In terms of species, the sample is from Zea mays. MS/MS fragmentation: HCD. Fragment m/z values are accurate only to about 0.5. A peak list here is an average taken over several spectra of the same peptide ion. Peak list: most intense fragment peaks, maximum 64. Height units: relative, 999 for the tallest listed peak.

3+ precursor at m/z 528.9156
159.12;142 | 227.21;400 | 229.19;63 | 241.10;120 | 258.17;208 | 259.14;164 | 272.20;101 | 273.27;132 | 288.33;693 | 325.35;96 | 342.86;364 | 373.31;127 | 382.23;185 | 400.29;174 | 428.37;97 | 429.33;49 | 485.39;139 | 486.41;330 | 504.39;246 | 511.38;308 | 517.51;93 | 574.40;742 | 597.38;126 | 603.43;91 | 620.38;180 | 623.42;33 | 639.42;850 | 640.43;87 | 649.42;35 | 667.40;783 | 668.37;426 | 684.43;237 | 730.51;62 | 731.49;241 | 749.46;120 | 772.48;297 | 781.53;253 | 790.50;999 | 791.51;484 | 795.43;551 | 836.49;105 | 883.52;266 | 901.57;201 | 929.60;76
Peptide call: SREM(ox)FQESASTAPK (0.90)
Formula: C65H105N19O25S | Theoretical neutral mass: 1583.7250 Da | Matched intensity: 44% | Residues whose order the peaks leave open: R2-E3, M4-F5, E7-S8, A9-K14
Annotation: b2-NH3 or y2-NH3 at 227.21, b3 at 373.31, y5-H2O at 485.39, y6 at 574.40, b5-H2O at 649.42, b5 at 667.40, b5+i at 668.37, y13^2 at 749.46, y8-H2O at 772.48, y8 at 790.50, y8+i at 791.51, b6 at 795.43